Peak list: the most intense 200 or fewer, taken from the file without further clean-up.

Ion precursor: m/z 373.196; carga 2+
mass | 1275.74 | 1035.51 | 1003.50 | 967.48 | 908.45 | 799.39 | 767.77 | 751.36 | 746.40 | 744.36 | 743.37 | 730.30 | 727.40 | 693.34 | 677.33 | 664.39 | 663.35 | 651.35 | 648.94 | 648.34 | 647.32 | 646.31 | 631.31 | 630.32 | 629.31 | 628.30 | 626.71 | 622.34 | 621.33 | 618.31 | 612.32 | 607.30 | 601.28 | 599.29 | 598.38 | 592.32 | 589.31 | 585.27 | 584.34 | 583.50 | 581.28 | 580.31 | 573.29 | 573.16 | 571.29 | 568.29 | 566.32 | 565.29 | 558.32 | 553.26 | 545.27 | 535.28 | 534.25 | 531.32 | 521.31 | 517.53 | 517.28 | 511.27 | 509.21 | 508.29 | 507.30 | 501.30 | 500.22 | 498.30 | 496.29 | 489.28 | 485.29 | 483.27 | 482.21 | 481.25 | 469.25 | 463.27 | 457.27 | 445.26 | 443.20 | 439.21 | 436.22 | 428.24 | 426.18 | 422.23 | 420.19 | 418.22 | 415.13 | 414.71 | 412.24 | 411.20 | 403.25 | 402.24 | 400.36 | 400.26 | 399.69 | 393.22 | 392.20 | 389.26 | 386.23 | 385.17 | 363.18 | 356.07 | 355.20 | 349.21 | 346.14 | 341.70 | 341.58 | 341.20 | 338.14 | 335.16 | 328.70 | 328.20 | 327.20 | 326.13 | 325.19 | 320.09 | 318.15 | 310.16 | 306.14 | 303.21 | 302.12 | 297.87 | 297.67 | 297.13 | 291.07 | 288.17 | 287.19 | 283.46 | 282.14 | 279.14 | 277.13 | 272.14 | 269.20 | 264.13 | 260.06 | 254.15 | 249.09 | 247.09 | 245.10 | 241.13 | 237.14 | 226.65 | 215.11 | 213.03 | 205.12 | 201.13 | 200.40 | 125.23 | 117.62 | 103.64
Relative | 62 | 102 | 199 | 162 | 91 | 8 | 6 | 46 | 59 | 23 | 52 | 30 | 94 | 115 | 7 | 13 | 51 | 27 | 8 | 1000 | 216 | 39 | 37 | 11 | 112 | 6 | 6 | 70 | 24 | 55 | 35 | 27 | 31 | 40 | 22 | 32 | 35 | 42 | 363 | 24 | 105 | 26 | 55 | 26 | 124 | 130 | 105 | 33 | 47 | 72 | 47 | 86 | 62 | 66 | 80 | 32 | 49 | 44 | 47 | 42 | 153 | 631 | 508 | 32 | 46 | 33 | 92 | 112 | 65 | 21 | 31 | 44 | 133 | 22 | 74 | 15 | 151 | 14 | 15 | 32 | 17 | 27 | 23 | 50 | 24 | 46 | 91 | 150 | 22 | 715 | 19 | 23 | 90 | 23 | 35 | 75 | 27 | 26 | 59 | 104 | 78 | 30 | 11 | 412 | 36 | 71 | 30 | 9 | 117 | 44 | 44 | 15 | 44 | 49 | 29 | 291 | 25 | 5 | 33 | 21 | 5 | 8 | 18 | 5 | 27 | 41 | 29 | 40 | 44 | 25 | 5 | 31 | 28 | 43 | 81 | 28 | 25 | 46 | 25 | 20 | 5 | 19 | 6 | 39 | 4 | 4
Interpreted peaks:
- y3, 303.21
- y4, 400.26
- y5, 501.30
- y6, 648.34
- b2, 245.10
- b3, 346.14
- b4, 443.20
- b5, 500.22
- b6, 599.29
- y6-64, 584.34
- y6-17, 631.31
- b3-64, 282.14
- b5-64, 436.22
- b5-18, 482.21
- b6-18, 581.28
- a3, 318.15
- a6, 571.29
- p-64^2, 341.20
- PGV internal, 254.15
- TPGV internal, 355.20
Matches:
#1 PM[+15.9949]TPGVK (confidence 90%)
Modified residues: oxidation on M2; Elemental formula: C32H56N8O10S; Calculated monoisotopic mass: 744.3840 Da; Intensity explained: 46%; Bond coverage: 6 of 6; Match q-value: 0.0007; Protein: Sarcoplasmic/endoplasmic reticulum calcium ATPase 2 (Atp2a2, O55143); Location: 535-541; Observed mass: 744.377 Da; Order not shown by the fragments: none

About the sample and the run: The sample was obtained from Mus musculus. The digestion used trypsin. The experiment used timsTOF Pro as its mass spectrometer.